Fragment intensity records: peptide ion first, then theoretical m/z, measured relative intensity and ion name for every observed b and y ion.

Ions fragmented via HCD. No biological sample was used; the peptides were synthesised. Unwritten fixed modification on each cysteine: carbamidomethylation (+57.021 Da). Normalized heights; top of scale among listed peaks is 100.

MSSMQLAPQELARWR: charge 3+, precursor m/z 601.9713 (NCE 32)
175.119 12 y1
219.080 15 b2
306.112 11 b3
361.198 3 y2
528.291 54 y8^2
563.809 70 y9^2
620.352 100 y10^2
684.381 92 y11^2
749.901 40 y12^2
793.417 83 y13^2
836.933 88 y14^2
1055.574 9 y8

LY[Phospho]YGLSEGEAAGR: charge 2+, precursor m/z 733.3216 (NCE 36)
175.119 17 y1
232.140 7 y2
303.178 7 y3
357.121 100 b2
374.215 19 y4
520.184 9 b3
560.279 28 y6
577.206 10 b4
689.321 19 y7
776.353 62 y8
889.437 14 y9
946.459 59 y10
1109.522 69 y11
1352.552 8 y12

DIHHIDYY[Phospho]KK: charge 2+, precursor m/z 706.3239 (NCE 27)
147.113 12 y1
229.118 1 b2
275.208 8 y2
366.177 63 b3
503.236 31 b4
518.237 8 y3
523.739 13 y7^2
569.224 4 b8^2
592.268 100 y8^2
616.320 23 b5
633.271 19 b9^2
648.810 50 y9^2
681.301 28 y4
731.347 24 b6
796.328 33 y5
894.410 10 b7
909.412 40 y6
1046.471 59 y7
1137.440 19 b8
1183.530 3 y8
1265.535 14 b9

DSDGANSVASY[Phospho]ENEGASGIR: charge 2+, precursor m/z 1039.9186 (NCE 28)
175.119 4 y1
345.224 5 y3
432.257 11 y4
446.152 12 b5
560.195 5 b6
560.315 16 y6
647.227 11 b7
689.358 4 y7
746.295 6 b8
803.401 7 y8
817.346 4 y15^2
932.443 19 y9
1175.473 26 y10
1262.505 47 y11
1333.542 100 y12
1432.610 21 y13
1519.642 16 y14

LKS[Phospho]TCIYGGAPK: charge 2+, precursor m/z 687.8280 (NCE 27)
147.113 9 y1
242.186 99 b2
244.166 100 y2
315.203 8 y3
372.224 12 y4
409.185 4 b3
429.246 38 y5
592.309 47 y6
631.286 48 y11^2
705.393 22 y7
783.347 10 b6
865.424 33 y8
946.410 7 b7
966.471 53 y9
1131.490 36 b10
1133.470 77 y10

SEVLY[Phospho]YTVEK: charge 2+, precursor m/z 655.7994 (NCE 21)
147.113 4 y1
217.082 60 b2
276.155 5 y2
316.150 48 b3
375.224 5 y3
429.234 12 b4
476.271 5 y4
498.228 9 y7^2
547.762 100 y8^2
612.283 2 y9^2
639.335 18 y5
672.264 9 b5
835.327 2 b6
882.365 46 y6
936.375 2 b7
995.449 69 y7
1035.443 1 b8
1094.517 38 y8
1164.486 2 b9

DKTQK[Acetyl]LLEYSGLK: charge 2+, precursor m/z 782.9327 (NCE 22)
147.113 22 y1
244.129 45 b2
260.197 4 y2
317.218 17 y3
345.177 22 b3
404.250 23 y4
473.235 15 b4
567.314 50 y5
643.341 32 b5
653.338 9 b11^2
661.372 41 y11^2
696.356 61 y6
709.880 11 b12^2
725.419 96 y12^2
756.425 44 b6
809.440 72 y7
869.509 38 b7
922.524 57 y8
998.552 37 b8
1092.630 48 y9
1161.615 16 b9
1220.688 38 y10
1248.647 13 b10
1305.668 11 b11
1321.736 100 y11
1418.753 24 b12

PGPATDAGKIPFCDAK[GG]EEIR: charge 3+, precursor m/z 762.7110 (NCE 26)
155.081 24 b2
175.119 16 y1
252.134 14 b3
288.203 24 y2
323.171 21 b4
430.235 7 y6^2
454.745 13 b10^2
539.246 16 b6
546.288 8 y4
567.764 8 y8^2
641.298 9 y9^2
689.825 100 y10^2
714.335 8 b14^2
746.367 14 y11^2
788.426 11 y5
795.400 22 b9
810.414 8 y12^2
838.925 22 y13^2
859.463 17 y6
874.443 46 y14^2
908.484 38 b10
931.957 57 y15^2
974.490 22 y7
982.481 72 y16^2
1017.999 20 y17^2
1066.526 26 y18^2
1095.036 41 y19^2
1134.521 24 y8
1281.589 12 y9
1378.642 64 y10

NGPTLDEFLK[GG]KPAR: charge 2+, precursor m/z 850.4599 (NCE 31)
172.072 8 b2
175.119 18 y1
343.209 82 y3
370.172 15 b4
471.304 58 y4
598.283 12 b6
665.878 9 y10^2
713.442 53 y5
764.928 96 y12^2
793.438 69 y13^2
826.526 45 y6
973.594 41 y7
1102.637 45 y8
1217.664 100 y9
1229.616 12 b10
1330.748 22 y10
1357.711 11 b11

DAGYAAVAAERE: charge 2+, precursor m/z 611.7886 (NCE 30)
148.060 4 y1
187.071 19 b2
244.093 43 b3
304.162 6 y2
407.156 17 b4
433.204 6 y3
478.193 14 b5
504.241 25 y4
518.757 2 y10^2
549.230 14 b6
575.278 69 y5
648.299 4 b7
674.347 57 y6
719.336 1 b8
745.384 81 y7
816.421 100 y8
979.484 9 y9
1036.506 15 y10